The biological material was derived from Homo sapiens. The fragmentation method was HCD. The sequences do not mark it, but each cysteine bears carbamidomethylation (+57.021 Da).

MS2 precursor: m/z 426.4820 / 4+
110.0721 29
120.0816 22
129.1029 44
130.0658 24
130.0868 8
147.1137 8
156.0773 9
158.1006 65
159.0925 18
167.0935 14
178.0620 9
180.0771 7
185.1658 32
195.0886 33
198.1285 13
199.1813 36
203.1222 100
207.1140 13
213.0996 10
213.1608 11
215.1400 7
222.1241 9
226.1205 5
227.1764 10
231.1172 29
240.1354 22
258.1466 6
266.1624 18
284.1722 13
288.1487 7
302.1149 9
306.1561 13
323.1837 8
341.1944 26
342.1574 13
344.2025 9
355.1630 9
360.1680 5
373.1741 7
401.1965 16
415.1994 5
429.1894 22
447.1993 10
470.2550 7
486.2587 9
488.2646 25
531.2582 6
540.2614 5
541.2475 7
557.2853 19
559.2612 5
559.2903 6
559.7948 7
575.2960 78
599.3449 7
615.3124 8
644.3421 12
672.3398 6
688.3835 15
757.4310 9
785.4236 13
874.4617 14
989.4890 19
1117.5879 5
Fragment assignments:
  147.1137 y1
  284.1722 y2
  341.1944 y3
  488.2646 y4
  575.2960 y5
  288.1487 y5 2+
  688.3835 y6
  874.4617 y7
  989.4890 y8
  1117.5879 y9
  559.2903 y9 2+
  231.1172 b2
  344.2025 b3
  129.1029 y1-H2O
  130.0868 y1-NH3
  266.1624 y2-H2O
  323.1837 y3-H2O
  470.2550 y4-H2O
  557.2853 y5-H2O
  203.1222 a2
  167.0935 internal-GH-CO
  185.1658 internal-VL-CO
  195.0886 internal-GH
  199.1813 internal-LI-CO
  213.1608 internal-VL
  227.1764 internal-LI
  240.1354 internal-EK-H2O
  258.1466 internal-EK
  302.1149 internal-DW
  342.1574 internal-FGH
  355.1630 internal-EKD-H2O
  373.1741 internal-EKD
  415.1994 internal-DWI
  429.1894 internal-SFGH
  486.2587 internal-IEKD
  110.0721 immonium H
  120.0816 immonium F
  159.0925 immonium W
  559.7948 y9 2+ iso1
First choice: MVLIEKDWISFGHK, near certain, 99%
Mods: none
Calculated monoisotopic mass: 1701.8912 Da
Matched intensity: 72%
Backbone bonds with an ion: 11 of 13
Neutral mass: 1701.899 Da
Order taken from the database: M1-V2, I4-E5